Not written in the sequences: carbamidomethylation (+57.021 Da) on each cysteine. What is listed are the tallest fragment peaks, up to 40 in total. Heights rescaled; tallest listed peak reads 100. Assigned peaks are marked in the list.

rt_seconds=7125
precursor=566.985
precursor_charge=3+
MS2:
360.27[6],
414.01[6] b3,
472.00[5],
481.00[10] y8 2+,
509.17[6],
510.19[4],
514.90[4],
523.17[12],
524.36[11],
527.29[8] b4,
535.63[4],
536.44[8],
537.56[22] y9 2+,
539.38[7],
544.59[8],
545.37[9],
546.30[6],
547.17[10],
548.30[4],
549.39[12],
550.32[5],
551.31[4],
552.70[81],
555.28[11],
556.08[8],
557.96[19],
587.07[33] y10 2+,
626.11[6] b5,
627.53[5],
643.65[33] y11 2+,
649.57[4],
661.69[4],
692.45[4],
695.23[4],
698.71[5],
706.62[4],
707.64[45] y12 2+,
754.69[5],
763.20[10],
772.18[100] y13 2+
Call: (carb)-IEQLVLEEVKGDRK
Assignment confidence: leaning

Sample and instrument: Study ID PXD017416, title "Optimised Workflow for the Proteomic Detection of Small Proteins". Source organism: Bacillus subtilis subsp. subtilis str. 168. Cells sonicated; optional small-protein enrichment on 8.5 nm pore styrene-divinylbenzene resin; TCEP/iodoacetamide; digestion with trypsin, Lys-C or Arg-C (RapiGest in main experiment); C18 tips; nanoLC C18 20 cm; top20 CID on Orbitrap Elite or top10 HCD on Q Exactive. Recorded for this sample: strain: 168 trp+; material: cells; extract: Lys-C digest; method: LTQ Orbitrap Elite, CID. Proteins were subjected to digestion with trypsin. Acquired with CID fragmentation. Fragment m/z values are accurate only to about 0.5.